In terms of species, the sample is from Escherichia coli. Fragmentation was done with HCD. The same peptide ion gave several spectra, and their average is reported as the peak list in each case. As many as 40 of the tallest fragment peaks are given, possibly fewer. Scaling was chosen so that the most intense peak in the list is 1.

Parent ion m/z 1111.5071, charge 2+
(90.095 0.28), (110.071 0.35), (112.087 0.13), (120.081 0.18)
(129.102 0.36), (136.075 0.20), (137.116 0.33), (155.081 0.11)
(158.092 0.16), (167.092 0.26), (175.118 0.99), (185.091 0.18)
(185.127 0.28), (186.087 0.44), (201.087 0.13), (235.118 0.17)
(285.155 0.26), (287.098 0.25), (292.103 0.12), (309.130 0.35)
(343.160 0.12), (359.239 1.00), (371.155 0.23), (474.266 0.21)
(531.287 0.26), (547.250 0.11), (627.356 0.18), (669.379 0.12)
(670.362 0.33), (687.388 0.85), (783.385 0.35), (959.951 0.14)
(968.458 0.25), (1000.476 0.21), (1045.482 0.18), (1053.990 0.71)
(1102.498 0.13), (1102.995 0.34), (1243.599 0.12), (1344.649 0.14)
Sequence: N(+0.98)GNPSGEGFTSGVTNN(+0.98)GRDALR
Posterior probability: 90%
Modifications: deamidation on N1 and deamidation on N16
Calculated monoisotopic mass: 2220.9996 Da
Explained intensity: 65%
Backbone bonds with an ion: 7 of 21
Taxon: Escherichia coli
Fragment ions:
(90.095 0.28) (n/a), (110.071 0.35) (n/a), (112.087 0.13) (imm R-NH3), (120.081 0.18) (imm F)
(129.102 0.36) (n/a), (136.075 0.20) (n/a), (137.116 0.33) (n/a), (155.081 0.11) (n/a)
(158.092 0.16) (y1-NH3), (167.092 0.26) (n/a), (175.118 0.99) (y1), (185.091 0.18) (int PS)
(185.127 0.28) (int AL), (186.087 0.44) (n/a), (201.087 0.13) (n/a), (235.118 0.17) (n/a)
(285.155 0.26) (n/a), (287.098 0.25) (b3), (292.103 0.12) (n/a), (309.130 0.35) (n/a)
(343.160 0.12) (n/a), (359.239 1.00) (y3), (371.155 0.23) (int PSGE), (474.266 0.21) (y4)
(531.287 0.26) (n/a), (547.250 0.11) (n/a), (627.356 0.18) (n/a), (669.379 0.12) (y6-H2O)
(670.362 0.33) (y6-NH3), (687.388 0.85) (y6), (783.385 0.35) (y15++), (959.951 0.14) (y19-NH3++)
(968.458 0.25) (y19++), (1000.476 0.21) (y9-NH3), (1045.482 0.18) (y21-NH3++), (1053.990 0.71) (y21++)
(1102.498 0.13) (precursor-H2O++), (1102.995 0.34) (precursor-NH3++), (1243.599 0.12) (y12-NH3), (1344.649 0.14) (y13-NH3)